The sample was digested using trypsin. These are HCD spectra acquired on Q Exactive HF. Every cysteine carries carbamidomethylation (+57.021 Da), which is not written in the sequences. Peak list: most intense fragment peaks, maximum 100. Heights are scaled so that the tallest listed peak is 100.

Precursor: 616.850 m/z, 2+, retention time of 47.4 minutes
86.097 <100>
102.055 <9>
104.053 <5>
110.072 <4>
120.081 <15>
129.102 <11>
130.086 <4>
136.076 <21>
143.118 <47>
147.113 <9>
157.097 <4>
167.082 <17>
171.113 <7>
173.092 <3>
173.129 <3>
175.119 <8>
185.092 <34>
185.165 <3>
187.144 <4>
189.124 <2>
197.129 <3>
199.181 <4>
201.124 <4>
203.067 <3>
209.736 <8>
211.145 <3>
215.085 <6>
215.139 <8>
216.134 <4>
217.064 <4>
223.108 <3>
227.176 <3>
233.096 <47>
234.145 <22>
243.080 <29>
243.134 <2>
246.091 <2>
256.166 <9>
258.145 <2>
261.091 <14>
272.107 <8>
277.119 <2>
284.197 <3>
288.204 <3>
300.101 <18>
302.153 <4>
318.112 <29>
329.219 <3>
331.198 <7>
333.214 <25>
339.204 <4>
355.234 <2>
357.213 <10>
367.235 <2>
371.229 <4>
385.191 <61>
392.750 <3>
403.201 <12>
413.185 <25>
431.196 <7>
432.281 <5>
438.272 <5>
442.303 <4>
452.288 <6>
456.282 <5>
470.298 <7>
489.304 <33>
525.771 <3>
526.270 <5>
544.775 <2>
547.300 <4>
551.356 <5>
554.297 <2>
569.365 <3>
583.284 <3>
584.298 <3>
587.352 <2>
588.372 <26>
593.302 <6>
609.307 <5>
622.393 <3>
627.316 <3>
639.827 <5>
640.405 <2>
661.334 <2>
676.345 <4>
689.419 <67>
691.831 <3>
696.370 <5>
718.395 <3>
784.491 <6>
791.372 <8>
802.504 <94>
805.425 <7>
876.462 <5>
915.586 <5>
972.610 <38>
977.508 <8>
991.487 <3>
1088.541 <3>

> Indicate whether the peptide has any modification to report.
Negative.

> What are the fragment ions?
y1 (147.113), y2 (234.145), y3 (333.214), y4 (432.281), y5 (489.304), y6 (588.372), y7 (689.419), y8 (802.504), y9 (915.586), y10 (972.610), b2 (261.091), b3 (318.112), b4 (431.196), y1-H2O (129.102), y1-NH3 (130.086), y2-H2O (216.134), y8-H2O (784.491), y8-H2O 2+ (392.750), b2-H2O (243.080), b3-H2O (300.101), b4-H2O (413.185), b5-H2O (526.270), b6-H2O (627.316), a1 (102.055), a2 (233.096), a4 (403.201), int GI-CO (143.118), int VG (157.097), int GI (171.113), int TV-CO (173.129), int LT-CO (187.144), int LT-H2O (197.129), int IL-CO (199.181), int TV (201.124), int LT (215.139), int IL (227.176), int VGV (256.166), int TVG (258.145), int GIL (284.197), int MGI (302.153), int VGVV (355.234), int TVGV (357.213), int LTVG (371.229), imm L/I (86.097), imm M (104.053)

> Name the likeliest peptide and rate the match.
EMGILTVGVVSK
How sure: almost certain, 99%

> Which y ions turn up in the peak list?
y1, y2, y3, y4, y5, y6, y7, y8, y9 and y10.